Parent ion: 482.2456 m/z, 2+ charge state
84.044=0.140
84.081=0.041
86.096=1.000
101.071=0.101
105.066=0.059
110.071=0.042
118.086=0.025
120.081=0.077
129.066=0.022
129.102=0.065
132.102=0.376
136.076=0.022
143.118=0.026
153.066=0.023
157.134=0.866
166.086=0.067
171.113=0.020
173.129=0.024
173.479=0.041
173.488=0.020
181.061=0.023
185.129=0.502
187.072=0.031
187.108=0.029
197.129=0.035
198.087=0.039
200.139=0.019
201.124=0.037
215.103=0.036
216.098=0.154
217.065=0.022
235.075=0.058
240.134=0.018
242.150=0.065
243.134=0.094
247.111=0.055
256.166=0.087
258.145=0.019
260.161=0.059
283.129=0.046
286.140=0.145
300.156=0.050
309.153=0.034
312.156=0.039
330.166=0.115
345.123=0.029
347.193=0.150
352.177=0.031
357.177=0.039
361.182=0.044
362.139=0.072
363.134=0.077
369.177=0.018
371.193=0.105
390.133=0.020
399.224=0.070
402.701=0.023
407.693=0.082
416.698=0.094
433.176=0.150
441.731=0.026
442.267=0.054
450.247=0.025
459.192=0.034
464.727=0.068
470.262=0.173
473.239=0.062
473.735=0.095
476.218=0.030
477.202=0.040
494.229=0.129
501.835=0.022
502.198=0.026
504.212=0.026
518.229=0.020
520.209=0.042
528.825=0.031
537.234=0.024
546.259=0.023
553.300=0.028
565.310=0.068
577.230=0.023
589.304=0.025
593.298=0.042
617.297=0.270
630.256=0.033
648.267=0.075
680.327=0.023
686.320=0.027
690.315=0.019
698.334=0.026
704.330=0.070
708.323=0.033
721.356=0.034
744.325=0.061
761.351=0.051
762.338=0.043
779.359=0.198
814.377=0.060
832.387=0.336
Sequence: ALADVM(+15.99)SQL
Match confidence: secure
Other possibilities: n/a
Monoisotopic mass: 962.4743 Da; Matched intensity: 78%; Bond coverage: 7 of 8; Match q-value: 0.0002; Protein: Probable ATP-dependent RNA helicase DDX27 (DDX27, Q96GQ7); Position in protein: 69-77; Protein's organism: Homo sapiens; Neutral mass: 962.477 Da; Order taken from the database: A1-L2
Fragment annotation: imm. Q-NH3 (84.044), imm. L/I (86.096), imm. Q (101.071), y1 (132.102), a2 (157.134), b2 (185.129), int AD (187.072), int DV-CO (187.108), int SQ-H2O (198.087), int DV (215.103), int SQ (216.098), int M(+15.99)S-H2O (217.065), int M(+15.99)S (235.075), y2-H2O (242.150), y2-NH3 (243.134), int VM(+15.99) (247.111), b3 (256.166), y2 (260.161), int ADV (286.140), int LAD (300.156), y3-NH3 (330.166), int M(+15.99)SQ-H2O (345.123), y3 (347.193), int DVM(+15.99) (362.139), int M(+15.99)SQ (363.134), b4 (371.193), int LADV (399.224), int ADVM(+15.99) (433.176), a5 (442.267), precursor-CH4SO^2 (450.247), b5 (470.262), precursor-H2O^2 (473.239), precursor-NH3^2 (473.735), y4-H2O (476.218), y4-NH3 (477.202), y4 (494.229), b6-CH4SO (553.300), a6 (589.304), y5 (593.298), b6 (617.297), b7-H2O (686.320), y6-H2O (690.315), b7 (704.330), y6 (708.323), y7-H2O (761.351), y7-NH3 (762.338), y7 (779.359), b8-H2O (814.377), b8 (832.387)

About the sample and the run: Biological source: Homo sapiens. Was there a digestion step? No, the peptides were measured without protease treatment. How were the spectra acquired? On Orbitrap Fusion, using HCD.